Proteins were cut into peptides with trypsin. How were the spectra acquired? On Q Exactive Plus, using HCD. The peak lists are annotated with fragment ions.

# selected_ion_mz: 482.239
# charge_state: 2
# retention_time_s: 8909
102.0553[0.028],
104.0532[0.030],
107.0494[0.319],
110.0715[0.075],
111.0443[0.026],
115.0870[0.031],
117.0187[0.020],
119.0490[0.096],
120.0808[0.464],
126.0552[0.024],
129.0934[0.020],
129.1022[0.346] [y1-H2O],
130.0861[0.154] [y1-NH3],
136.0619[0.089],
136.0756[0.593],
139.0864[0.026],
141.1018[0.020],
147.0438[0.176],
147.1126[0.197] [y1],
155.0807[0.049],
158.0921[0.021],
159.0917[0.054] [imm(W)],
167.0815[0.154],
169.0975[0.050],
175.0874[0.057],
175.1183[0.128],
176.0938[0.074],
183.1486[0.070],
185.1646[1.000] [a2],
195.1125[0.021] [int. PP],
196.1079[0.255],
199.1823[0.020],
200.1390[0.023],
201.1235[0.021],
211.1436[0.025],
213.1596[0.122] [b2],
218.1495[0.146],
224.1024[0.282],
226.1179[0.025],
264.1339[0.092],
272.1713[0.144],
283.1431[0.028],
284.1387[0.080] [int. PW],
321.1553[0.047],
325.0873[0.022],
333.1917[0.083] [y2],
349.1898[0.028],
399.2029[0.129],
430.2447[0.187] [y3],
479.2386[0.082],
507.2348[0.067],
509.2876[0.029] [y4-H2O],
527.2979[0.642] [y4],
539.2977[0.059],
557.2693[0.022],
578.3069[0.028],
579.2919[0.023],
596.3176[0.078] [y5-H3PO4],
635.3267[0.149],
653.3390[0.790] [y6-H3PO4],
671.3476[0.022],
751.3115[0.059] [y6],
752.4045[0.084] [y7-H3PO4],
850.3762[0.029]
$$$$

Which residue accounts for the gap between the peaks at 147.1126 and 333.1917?
Difference 186.0791, in line with tryptophan (W) (residue mass 186.0793).

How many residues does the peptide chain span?
The peptide is 8 residues long.

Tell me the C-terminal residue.
Lysine, symbol K.

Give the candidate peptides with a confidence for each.
* LVGS(ph)PPWK (very strong, 99%)